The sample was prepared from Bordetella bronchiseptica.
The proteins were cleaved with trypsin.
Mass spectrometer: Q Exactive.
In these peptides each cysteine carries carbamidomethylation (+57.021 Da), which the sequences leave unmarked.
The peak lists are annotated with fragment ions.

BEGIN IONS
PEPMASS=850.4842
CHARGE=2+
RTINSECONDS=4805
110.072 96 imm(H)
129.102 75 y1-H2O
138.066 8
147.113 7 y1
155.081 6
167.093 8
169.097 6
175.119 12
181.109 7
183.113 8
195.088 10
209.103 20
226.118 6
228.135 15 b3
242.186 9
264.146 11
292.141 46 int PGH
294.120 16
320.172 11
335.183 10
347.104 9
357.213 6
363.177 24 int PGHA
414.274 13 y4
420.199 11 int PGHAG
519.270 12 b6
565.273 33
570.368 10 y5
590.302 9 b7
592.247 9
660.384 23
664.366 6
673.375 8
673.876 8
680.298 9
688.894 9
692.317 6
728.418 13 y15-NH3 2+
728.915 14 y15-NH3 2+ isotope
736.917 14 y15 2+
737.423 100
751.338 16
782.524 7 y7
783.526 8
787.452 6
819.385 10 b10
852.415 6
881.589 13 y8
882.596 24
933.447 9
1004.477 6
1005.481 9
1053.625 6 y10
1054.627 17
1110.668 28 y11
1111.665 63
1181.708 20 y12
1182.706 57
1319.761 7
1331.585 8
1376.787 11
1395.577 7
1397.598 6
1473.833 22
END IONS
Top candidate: GAVPGHAGGDVIVRPAVK
Conf.: confident
Could also be: nothing close
Modifications: none
Molecular formula: C75H126N24O21
Monoisotopic mass: 1698.9529 Da
Bonds covered: 9 of 17
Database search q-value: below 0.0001
Protein: Large ribosomal subunit protein uL3 (rplC, Q7WRC5)
Taxon: Bordetella bronchiseptica
Precursor neutral mass: 1698.954 Da
Stretches of unproven order: G1-V3, P4-H6, G9-D10, I12-V13, P15-V17
Probably co-isolated: LKDM(ox)EAM(ox)VADGGFER/2 at m/z 850.89, with y1 (175.12), b2 (242.19), b3 (357.21), y5 (565.27), y6 (680.30), y7 (751.34)